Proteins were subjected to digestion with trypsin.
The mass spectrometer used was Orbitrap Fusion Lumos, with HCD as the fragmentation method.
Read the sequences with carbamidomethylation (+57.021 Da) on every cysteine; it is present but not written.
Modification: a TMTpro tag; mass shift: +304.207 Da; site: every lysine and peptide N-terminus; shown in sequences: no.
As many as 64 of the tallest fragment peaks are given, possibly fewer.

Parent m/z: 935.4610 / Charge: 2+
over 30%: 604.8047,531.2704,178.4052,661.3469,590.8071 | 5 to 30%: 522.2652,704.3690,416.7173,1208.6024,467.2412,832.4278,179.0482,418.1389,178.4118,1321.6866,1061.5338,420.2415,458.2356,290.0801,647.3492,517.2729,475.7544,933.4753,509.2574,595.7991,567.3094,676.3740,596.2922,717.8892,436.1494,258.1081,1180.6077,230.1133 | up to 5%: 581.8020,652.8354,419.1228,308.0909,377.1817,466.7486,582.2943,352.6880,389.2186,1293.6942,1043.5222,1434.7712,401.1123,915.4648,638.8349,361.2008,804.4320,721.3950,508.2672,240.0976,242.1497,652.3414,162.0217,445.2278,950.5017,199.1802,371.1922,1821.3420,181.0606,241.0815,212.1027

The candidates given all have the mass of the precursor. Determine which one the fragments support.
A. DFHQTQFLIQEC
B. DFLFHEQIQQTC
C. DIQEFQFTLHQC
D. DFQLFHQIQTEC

DFHQTQFLIQEC, labeled A.

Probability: 0.99
Assignments:
| m/z | ion |
|---|---|
| 179.05 | y1+ |
| 212.10 | internal QT-H2O |
| 230.11 | internal QT |
| 240.10 | internal QE-H2O |
| 242.15 | internal IQ |
| 258.11 | internal QE |
| 290.08 | y2-H2O+ |
| 308.09 | y2+ |
| 371.19 | internal IQE |
| 377.18 | internal TQF |
| 389.22 | internal QFL |
| 418.14 | y3-H2O+ |
| 419.12 | y3-NH3+ |
| 420.24 | b1+ |
| 436.15 | y3+ |
| 522.27 | b6-H2O++ |
| 531.27 | b6++ |
| 567.31 | b2+ |
| 595.80 | b7-H2O++ |
| 596.29 | b7-NH3++ |
| 604.80 | b7++ |
| 652.34 | b8-H2O++ |
| 652.84 | b8-NH3++ |
| 661.35 | b8++ |
| 676.37 | a3+ |
| 704.37 | b3+ |
| 717.89 | b9++ |
| 804.43 | a4+ |
| 832.43 | b4+ |
| 915.46 | b5-H2O+ |
| 933.48 | b5+ |
| 1043.52 | b6-H2O+ |
| 1061.53 | b6+ |
| 1180.61 | a7+ |
| 1208.60 | b7+ |
| 1293.69 | a8+ |
| 1321.69 | b8+ |
| 1434.77 | b9+ |